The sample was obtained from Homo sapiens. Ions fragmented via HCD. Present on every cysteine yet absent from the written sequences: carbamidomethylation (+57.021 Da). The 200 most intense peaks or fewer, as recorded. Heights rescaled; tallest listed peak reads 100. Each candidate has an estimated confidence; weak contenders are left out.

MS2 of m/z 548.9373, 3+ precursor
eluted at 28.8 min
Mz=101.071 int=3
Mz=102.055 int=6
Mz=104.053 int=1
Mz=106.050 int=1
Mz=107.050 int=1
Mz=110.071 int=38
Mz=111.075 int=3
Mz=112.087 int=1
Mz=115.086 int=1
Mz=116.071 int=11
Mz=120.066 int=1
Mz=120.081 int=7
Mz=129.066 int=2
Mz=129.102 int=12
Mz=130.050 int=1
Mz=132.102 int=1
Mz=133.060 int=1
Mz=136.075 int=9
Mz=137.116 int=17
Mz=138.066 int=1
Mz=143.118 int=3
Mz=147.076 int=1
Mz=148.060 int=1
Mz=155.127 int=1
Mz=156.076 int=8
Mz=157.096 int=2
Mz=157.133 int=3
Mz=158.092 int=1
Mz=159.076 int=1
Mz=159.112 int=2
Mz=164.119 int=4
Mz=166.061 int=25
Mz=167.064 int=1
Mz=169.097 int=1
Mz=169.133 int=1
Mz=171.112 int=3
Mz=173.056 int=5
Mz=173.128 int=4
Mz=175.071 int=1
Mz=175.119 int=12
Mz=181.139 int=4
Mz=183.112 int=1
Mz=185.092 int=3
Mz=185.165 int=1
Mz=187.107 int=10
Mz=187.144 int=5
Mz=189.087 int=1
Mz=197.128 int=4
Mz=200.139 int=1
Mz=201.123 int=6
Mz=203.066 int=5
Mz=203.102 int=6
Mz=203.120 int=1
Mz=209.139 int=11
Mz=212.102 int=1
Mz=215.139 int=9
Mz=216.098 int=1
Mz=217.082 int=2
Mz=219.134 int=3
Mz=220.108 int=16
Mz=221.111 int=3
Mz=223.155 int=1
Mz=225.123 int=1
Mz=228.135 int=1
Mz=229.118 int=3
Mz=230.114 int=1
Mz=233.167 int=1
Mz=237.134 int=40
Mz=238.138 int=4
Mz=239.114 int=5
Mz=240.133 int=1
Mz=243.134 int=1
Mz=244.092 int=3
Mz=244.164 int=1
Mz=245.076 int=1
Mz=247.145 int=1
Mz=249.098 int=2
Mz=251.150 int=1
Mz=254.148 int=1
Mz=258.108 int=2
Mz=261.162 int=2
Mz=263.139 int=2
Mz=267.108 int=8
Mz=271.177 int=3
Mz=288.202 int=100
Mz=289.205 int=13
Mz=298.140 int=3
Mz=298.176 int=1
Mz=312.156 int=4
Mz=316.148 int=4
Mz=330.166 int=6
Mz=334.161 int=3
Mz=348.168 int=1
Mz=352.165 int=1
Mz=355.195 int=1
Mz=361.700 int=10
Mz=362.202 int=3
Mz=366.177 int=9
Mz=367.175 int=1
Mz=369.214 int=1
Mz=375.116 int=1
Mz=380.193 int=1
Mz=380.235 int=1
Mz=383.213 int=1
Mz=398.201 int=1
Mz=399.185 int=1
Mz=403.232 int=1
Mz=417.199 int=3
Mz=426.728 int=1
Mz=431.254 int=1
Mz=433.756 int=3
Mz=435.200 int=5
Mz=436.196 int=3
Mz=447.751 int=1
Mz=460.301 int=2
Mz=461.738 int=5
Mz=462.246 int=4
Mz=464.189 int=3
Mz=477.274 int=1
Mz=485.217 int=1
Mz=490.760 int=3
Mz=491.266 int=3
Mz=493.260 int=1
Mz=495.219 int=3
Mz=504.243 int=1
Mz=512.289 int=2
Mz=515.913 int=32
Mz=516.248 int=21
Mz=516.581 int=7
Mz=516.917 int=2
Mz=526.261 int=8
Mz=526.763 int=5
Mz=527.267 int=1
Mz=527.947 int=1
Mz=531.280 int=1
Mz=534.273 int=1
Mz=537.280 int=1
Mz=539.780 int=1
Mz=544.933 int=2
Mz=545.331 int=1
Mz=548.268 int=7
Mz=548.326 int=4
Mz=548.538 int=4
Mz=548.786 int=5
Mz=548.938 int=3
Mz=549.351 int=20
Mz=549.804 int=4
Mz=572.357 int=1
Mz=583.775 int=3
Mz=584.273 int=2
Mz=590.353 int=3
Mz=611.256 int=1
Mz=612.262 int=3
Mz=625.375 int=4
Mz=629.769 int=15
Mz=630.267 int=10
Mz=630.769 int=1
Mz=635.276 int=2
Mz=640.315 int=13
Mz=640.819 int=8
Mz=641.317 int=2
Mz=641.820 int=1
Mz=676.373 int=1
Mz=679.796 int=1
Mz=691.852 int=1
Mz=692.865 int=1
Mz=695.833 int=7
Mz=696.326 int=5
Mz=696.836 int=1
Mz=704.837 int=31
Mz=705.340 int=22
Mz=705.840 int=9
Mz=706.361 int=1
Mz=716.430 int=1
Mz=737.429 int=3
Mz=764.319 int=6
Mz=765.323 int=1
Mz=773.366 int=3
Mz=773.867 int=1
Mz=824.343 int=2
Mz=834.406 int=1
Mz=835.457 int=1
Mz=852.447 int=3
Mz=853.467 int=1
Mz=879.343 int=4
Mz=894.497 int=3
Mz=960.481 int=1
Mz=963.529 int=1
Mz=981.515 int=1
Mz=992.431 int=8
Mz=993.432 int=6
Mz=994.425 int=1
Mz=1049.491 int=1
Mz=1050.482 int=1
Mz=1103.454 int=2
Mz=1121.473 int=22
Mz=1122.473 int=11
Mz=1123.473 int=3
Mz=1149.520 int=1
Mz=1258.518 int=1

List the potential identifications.
VHELDEAEYRDIR
Match probability: 99%

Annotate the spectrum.
Imm-E (102.055), Imm-H (110.071), Imm-H+i (111.075), Imm-R-NH3 (112.087), Imm-Y (136.075), y1-NH3 (158.092), y1 (175.119), internal-LD-CO (201.123), a2 (209.139), internal-EL-CO (215.139), internal-DE-CO (217.082), internal-EL-H2O (225.123), internal-LD (229.118), b2 (237.134), b2+i (238.138), internal-HE-CO (239.114), b4²⁺ (240.133), internal-EL (243.134), internal-DE (245.076), internal-HE-H2O (249.098), internal-HE (267.108), y2-NH3 (271.177), y2 (288.202), y2+i (289.205), b3-H2O (348.168), y5²⁺ (361.700), y5²⁺+i (362.202), b3 (366.177), internal-HEL (380.193), y3 (403.232), internal-YRD (435.200), y7²⁺ (461.738), internal-HELD (495.219), y12³⁺ (515.913), y12³⁺+i (516.248), y12³⁺+2i (516.581), y12³⁺+3i (516.917), y8²⁺ (526.261), y8²⁺+i (526.763), y8²⁺+2i (527.267), precursor³⁺ (548.938), y9²⁺ (583.775), y9²⁺+i (584.273), y10²⁺ (640.315), y10²⁺+i (640.819), y10²⁺+2i (641.317), y10²⁺+3i (641.820), y11-H2O²⁺ (695.833), y11²⁺ (704.837), y11²⁺+i (705.340), y11²⁺+2i (705.840), y12²⁺ (773.366), y12²⁺+i (773.867), y6-NH3 (834.406), y9-NH3 (1149.520)